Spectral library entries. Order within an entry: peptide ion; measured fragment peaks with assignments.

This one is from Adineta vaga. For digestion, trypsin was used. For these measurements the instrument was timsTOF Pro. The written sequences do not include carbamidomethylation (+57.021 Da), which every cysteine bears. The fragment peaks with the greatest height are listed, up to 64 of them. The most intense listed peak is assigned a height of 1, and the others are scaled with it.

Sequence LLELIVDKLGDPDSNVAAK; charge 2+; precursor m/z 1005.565
289.188 0.010 "y(3)"
356.218 0.016 "b(3)"
357.221 0.016
469.304 0.054 "b(4)"
582.392 0.030 "b(5)"
589.330 0.013 "y(6)"
681.454 0.014 "b(6)"
796.482 0.021 "b(7)"
801.411 0.103 "y(8)"
916.441 0.016 "y(9)"
924.577 0.016 "b(8)"
973.465 0.033 "y(10)"
1037.657 0.021 "b(9)"
1086.541 0.032 "y(11)"
1209.713 0.032 "b(11)"
1428.739 0.020 "y(14)"
1541.818 0.014 "y(15)"
1783.944 0.013 "y(17)"
1992.099 0.020
1993.854 0.014
2010.114 1.000 "parent"
2011.865 0.059
2011.998 0.024
3014.523 0.021
5000.000 0.255
Estimated probability: 99%

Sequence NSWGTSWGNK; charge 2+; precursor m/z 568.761
246.124 0.020 "int SW-CO"
261.157 0.026 "y(2)"
274.118 0.028 "int SW"
283.140 0.016
284.104 0.016
318.177 0.065 "y(3)"
327.151 0.016
342.157 0.021
343.142 0.054
370.152 0.036 "b(3)-H2O"
388.162 0.058 "b(3)"
400.164 0.019
404.193 0.016
414.178 0.020
427.167 0.015
445.185 0.020 "b(4)"
468.227 0.015 "y(8)++"
470.198 0.024
500.211 0.019
504.256 0.111 "y(4)"
528.217 0.018 "b(5)-H2O"
528.289 0.022
536.736 0.027
548.282 0.016
555.246 0.023
559.751 0.029 "parent-H2O++"
573.253 0.022
573.276 0.027 "y(5)-H2O"
585.249 0.017
591.290 0.155 "y(5)"
598.232 0.015
649.327 0.027
657.308 0.016
669.291 0.015
674.320 0.028 "y(6)-H2O"
676.303 0.023
692.336 0.207 "y(6)"
714.323 0.024
718.333 0.018
731.347 0.120 "y(7)-H2O"
732.326 0.017 "y(7)-NH3"
749.358 1.000 "y(7)"
760.356 0.018
778.367 0.037
885.388 0.023
890.420 0.042
891.455 0.032
917.414 0.063
918.417 0.096 "y(8)-NH3"
935.436 0.364 "y(8)"
935.444 0.031
972.437 0.018
1004.457 0.027 "y(9)-H2O"
1014.443 0.045
1022.470 0.087 "y(9)"
1032.453 0.107
1055.474 0.015
1072.473 0.058
1083.459 0.027
1100.492 0.032
1118.491 0.067
1135.472 0.019
1137.572 0.018
5000.000 0.027
Estimated probability: 99%